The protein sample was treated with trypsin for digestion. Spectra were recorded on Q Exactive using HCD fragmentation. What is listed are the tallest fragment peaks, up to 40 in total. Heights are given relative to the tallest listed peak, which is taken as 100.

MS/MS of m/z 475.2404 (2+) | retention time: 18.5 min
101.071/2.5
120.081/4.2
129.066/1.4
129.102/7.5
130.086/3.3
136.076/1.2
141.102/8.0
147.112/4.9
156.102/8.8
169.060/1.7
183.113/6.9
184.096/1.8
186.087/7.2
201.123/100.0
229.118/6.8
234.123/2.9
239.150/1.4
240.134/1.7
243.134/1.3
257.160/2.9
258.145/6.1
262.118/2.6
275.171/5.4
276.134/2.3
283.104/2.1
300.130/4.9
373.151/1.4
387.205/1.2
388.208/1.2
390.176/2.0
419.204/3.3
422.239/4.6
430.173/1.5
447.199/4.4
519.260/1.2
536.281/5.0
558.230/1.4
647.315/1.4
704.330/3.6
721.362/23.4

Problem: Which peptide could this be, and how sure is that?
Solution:
* DIGQNFQK (firm)

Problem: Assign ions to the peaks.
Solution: 147.112 y1+; 275.171 y2+; 422.239 y3+; 536.281 y4+; 721.362 y6+; 229.118 b2+; 129.102 y1-H2O+; 130.086 y1-NH3+; 257.160 y2-H2O+; 519.260 y4-NH3+; 647.315 y5-NH3+; 704.330 y6-NH3+; 201.123 a2+; 258.145 a3+; 186.087 int(GQ); 234.123 int(NF-CO); 262.118 int(NF); 276.134 int(FQ); 300.130 int(GQN); 390.176 int(QNF); 447.199 int(GQNF); 101.071 Imm-Q; 120.081 Imm-F

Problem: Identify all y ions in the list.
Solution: y1, y2, y3, y4 and y6.

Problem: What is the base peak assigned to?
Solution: m/z 201.123 is due to a2+, that is, the first 2 residues (DI), charge 1+, minus CO.

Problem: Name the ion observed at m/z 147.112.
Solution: The annotation at m/z 147.112 is y1+, which stands for the last residue (K), charge 1+.